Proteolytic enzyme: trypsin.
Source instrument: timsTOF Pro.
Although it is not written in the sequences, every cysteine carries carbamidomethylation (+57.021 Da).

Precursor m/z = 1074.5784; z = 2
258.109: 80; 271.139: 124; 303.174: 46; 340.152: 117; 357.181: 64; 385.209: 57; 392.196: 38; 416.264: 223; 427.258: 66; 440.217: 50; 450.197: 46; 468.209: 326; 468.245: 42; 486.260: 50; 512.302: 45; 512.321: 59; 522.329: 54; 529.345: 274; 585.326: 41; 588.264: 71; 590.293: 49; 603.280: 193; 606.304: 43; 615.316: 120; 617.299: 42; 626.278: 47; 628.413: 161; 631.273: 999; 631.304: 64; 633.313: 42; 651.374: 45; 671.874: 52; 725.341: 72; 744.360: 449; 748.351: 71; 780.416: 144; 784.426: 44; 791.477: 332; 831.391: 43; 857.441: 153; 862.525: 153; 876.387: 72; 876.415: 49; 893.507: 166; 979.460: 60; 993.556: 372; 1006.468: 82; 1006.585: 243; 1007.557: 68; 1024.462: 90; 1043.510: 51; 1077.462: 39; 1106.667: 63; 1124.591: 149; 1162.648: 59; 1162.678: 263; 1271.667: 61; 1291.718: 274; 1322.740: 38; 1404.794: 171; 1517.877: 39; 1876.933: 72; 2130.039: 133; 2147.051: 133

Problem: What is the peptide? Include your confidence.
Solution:
1. (pyro)-QVEQYLIEGVLIEEYVLK [99%]

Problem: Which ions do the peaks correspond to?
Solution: 258.109 internal-EQ; 340.152 b3; 440.217 a4; 450.197 b4-H2O; 468.209 b4; 522.329 y4; 603.280 a5; 631.273 b5; 651.374 y5; 744.360 b6; 780.416 y6; 857.441 b7; 893.507 y7; 1006.585 y8; 1043.510 b9; 1162.678 y10; 1291.718 y11; 1404.794 y12; 1517.877 y13

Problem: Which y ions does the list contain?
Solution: y4, y5, y6, y7, y8, y10, y11, y12 and y13.